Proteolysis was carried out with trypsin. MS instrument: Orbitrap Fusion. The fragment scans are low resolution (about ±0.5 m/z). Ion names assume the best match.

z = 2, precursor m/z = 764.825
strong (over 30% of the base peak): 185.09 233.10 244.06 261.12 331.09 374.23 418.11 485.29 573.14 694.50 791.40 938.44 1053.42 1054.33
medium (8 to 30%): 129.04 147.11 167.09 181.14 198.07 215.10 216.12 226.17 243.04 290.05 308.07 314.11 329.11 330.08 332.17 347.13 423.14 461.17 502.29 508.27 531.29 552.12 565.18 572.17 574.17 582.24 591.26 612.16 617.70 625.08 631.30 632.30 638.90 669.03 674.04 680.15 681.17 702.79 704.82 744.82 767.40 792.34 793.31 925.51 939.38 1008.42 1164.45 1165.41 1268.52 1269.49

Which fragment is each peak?
y1-H2O = 129.04; y1 = 147.11; a2 = 233.10; b2-H2O = 243.04; y2 or b2 = 261.12; b3-H2O = 330.08; y3 = 374.23; y4-NH3 = 485.29; y4 = 502.29; b5-H2O = 573.14; b5 or y9++ = 591.26; y5 = 631.30; y5 iso1 = 632.30; y6 = 791.40; y6 iso1 = 792.34; y7 = 938.44; y7 iso1 = 939.38; y8 = 1053.42; y8 iso1 = 1054.33; y9-NH3 = 1164.45; y9-NH3 iso1 = 1165.41; y10 or b10 = 1268.52

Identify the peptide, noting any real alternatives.
EMSQDFC(cam)EQINK
ID confidence: secure
Could also be: nothing close

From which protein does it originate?
L-dopachrome isomerase (Tery_1915, Q114A4), residues 78 to 89.